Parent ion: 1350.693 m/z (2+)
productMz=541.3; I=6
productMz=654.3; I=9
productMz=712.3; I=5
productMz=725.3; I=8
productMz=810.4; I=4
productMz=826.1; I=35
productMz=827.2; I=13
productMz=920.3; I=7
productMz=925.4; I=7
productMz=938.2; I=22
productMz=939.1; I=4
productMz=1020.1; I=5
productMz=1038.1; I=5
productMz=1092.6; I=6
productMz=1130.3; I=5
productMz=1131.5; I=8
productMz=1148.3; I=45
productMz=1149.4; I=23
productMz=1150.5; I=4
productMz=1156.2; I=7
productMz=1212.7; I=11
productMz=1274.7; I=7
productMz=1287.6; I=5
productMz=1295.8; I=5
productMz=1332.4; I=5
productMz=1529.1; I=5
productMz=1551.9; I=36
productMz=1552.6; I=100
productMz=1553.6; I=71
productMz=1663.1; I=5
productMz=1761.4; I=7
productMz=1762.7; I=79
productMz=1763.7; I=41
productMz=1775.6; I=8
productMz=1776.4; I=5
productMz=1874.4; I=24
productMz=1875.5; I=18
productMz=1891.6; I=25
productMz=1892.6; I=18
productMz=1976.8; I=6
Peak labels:
| m/z | ion |
|---|---|
| 541.3 | y4 |
| 654.3 | y5 |
| 725.3 | y6 |
| 826.1 | y7 |
| 925.4 | y8 |
| 1552.6 | y13 |
| 1762.7 | y15 |
| 1891.6 | y16 |
| 1156.2 | y19^2 |
| 1212.7 | y20^2 |
| 938.2 | b7 |
| 1148.3 | b9 |
| 1775.6 | b14 |
| 920.3 | b7-H2O |
| 1130.3 | b9-H2O |
| 1131.5 | b9-NH3 |
| 827.2 | y7 iso1 |
| 939.1 | b7 iso1 |
| 1149.4 | b9 iso1 |
| 1553.6 | y13 iso1 |
| 1763.7 | y15 iso1 |
| 1892.6 | y16 iso1 |
Suggested sequence: YLLQYQEPIPC[Carbamidomethyl]EQLVTALC[Carbamidomethyl]DIK[Label:13C(6)] 99%
Modifications: carbamidomethylation on C11, carbamidomethylation on C19 and a heavy SILAC label on K22
Monoisotopic mass: 2699.3646 Da
Bonds covered: 10 of 21
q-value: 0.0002
Source protein: Proteasome subunit alpha type-4 (Psma4, Q9R1P0)
Order not fixed by the main ion series: Y1-L2, Q4-Q6, P8-I9, P10-L14, C19-K22

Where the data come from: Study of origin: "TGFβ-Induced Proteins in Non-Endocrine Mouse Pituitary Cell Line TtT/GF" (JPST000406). Species sampled: Mus musculus. Sample conditions: strain: TtT/GF; material: cultured cells; silac mix: vehicle (light) and SB431542 TGFβ receptor I inhibitor (heavy); fraction: fraction 2. The peptides result from digestion with trypsin. These spectra were measured on LTQ Orbitrap. Expect fragment mass errors of up to 0.5 m/z.